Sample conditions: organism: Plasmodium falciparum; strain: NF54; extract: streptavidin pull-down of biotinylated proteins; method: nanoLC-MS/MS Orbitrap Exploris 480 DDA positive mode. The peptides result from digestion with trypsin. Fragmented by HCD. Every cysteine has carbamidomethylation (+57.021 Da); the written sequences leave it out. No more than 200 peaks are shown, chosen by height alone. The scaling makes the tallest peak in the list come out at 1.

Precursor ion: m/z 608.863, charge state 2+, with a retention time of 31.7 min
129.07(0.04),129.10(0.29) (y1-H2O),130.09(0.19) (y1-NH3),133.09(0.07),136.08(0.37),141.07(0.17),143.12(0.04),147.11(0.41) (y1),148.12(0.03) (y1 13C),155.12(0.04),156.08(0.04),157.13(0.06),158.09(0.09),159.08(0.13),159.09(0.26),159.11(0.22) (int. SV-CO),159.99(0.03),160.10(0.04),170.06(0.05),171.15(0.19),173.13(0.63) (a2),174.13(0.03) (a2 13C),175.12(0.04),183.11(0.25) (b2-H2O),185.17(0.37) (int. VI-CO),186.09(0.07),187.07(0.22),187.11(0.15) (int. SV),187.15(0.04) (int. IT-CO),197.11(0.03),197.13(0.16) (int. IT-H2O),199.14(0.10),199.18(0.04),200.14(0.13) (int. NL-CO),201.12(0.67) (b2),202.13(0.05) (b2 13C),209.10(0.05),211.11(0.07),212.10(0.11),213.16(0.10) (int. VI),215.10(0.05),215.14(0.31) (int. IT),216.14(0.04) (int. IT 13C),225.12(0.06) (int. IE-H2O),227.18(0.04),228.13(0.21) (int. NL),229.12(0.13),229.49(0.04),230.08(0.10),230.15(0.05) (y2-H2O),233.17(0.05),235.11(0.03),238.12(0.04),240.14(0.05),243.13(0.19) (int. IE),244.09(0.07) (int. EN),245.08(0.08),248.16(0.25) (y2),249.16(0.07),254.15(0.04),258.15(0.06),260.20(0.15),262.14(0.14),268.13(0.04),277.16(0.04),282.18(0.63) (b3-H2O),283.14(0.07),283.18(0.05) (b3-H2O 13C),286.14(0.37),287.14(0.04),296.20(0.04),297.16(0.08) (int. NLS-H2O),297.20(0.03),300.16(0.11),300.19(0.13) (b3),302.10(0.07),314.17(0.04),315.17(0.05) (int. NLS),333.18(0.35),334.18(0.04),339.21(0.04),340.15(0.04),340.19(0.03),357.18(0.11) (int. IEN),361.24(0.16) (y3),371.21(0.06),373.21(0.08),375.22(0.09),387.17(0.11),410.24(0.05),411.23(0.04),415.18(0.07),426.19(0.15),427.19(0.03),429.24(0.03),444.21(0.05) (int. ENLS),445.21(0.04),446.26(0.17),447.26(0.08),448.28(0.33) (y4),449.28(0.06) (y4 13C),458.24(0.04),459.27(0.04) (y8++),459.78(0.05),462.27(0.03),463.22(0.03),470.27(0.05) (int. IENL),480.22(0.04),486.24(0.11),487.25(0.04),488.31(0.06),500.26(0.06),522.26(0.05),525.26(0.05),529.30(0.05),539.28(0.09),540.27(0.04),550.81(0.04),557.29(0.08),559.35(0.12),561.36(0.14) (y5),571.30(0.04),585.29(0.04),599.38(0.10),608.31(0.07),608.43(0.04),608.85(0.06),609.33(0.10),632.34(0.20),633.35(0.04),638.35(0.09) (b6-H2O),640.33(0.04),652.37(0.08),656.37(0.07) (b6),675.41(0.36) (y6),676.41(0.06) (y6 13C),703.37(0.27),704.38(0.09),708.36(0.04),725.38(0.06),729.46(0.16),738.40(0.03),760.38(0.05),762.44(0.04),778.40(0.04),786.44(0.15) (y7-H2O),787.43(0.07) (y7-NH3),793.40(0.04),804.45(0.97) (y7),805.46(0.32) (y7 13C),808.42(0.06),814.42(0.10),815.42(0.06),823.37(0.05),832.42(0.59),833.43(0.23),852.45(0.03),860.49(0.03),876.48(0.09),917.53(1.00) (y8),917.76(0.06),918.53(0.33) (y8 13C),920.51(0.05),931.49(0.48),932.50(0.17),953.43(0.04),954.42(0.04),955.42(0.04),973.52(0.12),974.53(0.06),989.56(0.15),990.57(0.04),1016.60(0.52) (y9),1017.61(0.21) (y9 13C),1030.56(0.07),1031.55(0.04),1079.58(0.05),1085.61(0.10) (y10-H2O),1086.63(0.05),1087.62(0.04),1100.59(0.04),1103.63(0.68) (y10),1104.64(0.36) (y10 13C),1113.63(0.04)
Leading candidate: ISVIENLSITK
Match probability: 99%
Mods: none; Share of listed intensity explained: 52%; Bond coverage: 10 of 10; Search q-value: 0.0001; Precursor neutral mass: 1215.711 Da; Order not fixed by the main ion series: none
Looks chimeric with: ADVVEAWIADK, charge 2, m/z 608.82; its peaks: 187.07: b2, 262.14: y2, 286.14: b3, 333.18: y3, 446.26: y4, 632.34: y5, 703.37: y6, 832.42: y7, 931.49: y8, 1030.56: y9